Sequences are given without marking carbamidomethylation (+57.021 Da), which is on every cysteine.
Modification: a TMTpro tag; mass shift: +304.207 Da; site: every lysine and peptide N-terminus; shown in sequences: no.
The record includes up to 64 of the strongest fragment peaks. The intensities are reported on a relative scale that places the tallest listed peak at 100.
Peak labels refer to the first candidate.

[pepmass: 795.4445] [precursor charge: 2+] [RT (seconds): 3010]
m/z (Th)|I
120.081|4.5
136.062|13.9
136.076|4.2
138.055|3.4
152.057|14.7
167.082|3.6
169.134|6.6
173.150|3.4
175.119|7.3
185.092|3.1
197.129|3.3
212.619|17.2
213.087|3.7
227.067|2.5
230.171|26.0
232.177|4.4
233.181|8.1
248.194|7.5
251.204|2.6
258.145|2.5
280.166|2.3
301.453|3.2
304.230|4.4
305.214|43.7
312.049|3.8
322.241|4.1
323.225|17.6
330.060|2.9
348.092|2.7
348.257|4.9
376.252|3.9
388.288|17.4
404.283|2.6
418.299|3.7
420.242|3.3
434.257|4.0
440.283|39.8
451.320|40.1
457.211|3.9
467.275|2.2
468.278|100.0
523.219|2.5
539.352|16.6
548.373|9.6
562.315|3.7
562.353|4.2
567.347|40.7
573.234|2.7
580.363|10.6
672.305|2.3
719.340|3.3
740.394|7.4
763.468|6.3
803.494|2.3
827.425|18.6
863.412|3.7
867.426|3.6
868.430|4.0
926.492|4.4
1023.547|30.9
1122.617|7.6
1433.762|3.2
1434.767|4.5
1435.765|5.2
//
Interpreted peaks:
y1 +K: 451.320
y2 +E: 580.363
y3 +C: 740.394
y4 +S: 827.425
y5 +V: 926.492
y6 +P: 1023.547
y7 +V: 1122.617
b1 +Y: 468.278
b2 +V: 567.347
b4 +PV: 763.468
y2-H2O: 562.353
a1: 440.283
a2: 539.352
internal VP-CO: 169.134
internal VP: 197.129
internal PVSCE: 573.234
imm Y: 136.076
cleaved tag: 305.214
Rank 1: YVPVSCEK
Match probability: 99%
Modified residues: only the fixed ones | Elemental formula: C59[13C]14H118N12[15N]4O20S | Calculated mass: 1588.8780 Da | Mass error: -2.2 ppm | Precursor neutral mass: 1588.874 Da | Order not shown by the fragments: none

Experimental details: Sampled organism(s): Mus musculus. Sample conditions: run type: fraction series; material: leukemia cells from xenograft; health: CRLF2-rearranged Ph-like B-cell acute lymphoblastic leukemia; treatment: ruxolitinib in vivo; extract: TiO2 phosphopeptide enrichment; mixed channels: ruxolitinib 0, 3, 7, 28, 56 days in two xenograft models; fraction: 11. The peptides result from digestion with trypsin. Precursors were fragmented using HCD; instrument: Q Exactive HF.